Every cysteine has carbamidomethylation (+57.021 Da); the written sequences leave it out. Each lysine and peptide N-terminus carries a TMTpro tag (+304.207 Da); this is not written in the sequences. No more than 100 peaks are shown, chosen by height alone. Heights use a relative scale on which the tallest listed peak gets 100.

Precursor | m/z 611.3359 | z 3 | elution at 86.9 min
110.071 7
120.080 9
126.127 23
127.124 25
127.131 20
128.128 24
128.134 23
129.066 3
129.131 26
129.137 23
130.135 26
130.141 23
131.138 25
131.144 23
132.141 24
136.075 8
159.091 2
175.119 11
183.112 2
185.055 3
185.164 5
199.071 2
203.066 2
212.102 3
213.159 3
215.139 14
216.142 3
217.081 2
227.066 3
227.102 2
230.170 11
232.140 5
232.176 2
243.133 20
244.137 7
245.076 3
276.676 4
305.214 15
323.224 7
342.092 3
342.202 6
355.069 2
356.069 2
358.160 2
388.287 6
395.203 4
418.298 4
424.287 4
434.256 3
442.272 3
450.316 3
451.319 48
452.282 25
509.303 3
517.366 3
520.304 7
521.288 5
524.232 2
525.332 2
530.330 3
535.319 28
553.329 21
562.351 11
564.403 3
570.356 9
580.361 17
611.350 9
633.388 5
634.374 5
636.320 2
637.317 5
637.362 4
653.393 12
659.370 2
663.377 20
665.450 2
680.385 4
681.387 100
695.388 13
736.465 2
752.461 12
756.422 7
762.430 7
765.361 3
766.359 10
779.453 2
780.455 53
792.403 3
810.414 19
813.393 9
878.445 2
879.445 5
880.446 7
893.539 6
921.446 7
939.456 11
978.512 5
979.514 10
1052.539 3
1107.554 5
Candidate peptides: {"FTQVLEDDEK": 0.99}
Modifications: only the fixed ones; Monoisotopic mass: 1830.9860 Da; Matched intensity: 76%; Stretches of unproven order: none
Fragment ions: y1 (451.319) | y2 (580.361) | y3 (695.388) | y4 (810.414) | y5 (939.456) | y6 (1052.539) | b1 (452.282) | b2 (553.329) | b3 (681.387) | b4 (780.455) | b5 (893.539) | y2-H2O (562.351) | y4-H2O (792.403) | y5-H2O (921.446) | b2-H2O (535.319) | b3-H2O (663.377) | a1 (424.287) | a2 (525.332) | a3 (653.393) | a4 (752.461) | internal VL-CO (185.164) | internal VL (213.159) | internal LE-CO (215.139) | internal ED-CO (217.081) | internal ED-H2O (227.066) | internal LE (243.133) | internal ED (245.076) | internal VLE (342.202) | internal LED (358.160) | immonium F (120.080) | tag ion (305.214) | reporter ion (126.127) | reporter ion (127.124) | reporter ion (127.131) | reporter ion (128.128) | reporter ion (128.134) | reporter ion (129.131) | reporter ion (129.137) | reporter ion (130.135) | reporter ion (130.141) | reporter ion (131.138) | reporter ion (131.144) | reporter ion (132.141) | internal LE-CO isotope (216.142) | internal LE isotope (244.137)

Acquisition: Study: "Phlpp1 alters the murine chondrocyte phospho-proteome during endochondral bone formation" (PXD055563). The sample material stems from Mus musculus. Sample details: material: chondrocytes; extract: total protein (unenriched); fraction: 12. Digested with trypsin. Spectrometer: Orbitrap Fusion Lumos.